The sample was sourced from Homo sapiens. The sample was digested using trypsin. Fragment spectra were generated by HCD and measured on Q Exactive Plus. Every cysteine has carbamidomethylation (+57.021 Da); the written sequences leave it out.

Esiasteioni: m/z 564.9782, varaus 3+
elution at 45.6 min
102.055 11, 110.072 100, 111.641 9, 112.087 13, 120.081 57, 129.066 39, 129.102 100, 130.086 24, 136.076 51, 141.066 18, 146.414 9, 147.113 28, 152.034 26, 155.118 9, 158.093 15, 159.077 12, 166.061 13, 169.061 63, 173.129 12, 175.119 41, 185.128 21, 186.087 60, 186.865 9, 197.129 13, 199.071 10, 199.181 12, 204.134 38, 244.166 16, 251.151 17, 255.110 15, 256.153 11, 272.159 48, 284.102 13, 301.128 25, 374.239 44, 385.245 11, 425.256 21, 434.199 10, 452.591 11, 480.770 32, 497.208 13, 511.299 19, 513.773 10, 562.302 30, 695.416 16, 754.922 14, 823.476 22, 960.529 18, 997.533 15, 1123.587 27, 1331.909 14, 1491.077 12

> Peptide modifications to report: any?
None to report.

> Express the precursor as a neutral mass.
First m/z − 1.00728, then × 3: 1691.913 Da.

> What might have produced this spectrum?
{"GQSALIYHQAIHGIGK": "very strong, 99%"}

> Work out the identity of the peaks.
y1-H2O at 129.102, imm(H) at 110.072, b2-NH3 at 169.061, b2 at 186.087, imm(Y) at 136.076, int(SAL) at 272.159, y4 at 374.239, y2 at 204.134, y9^2+ at 480.770, y10^2+ at 562.302, y1 at 147.113, y10 at 1123.587, int(YH) at 301.128, y1-NH3 at 130.086, y8 at 823.476, int(AL) at 185.128, y5 at 511.299, y9 at 960.529, int(SA-H2O) at 141.066, int(IH) at 251.151, y7 at 695.416, a2 at 158.093, b3-H2O at 255.110, int(SA) at 159.077, y5^2+ at 256.153, int(SALI) at 385.245

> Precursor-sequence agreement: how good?
Since the calculated m/z is 564.9775, the error works out to +1.2 ppm.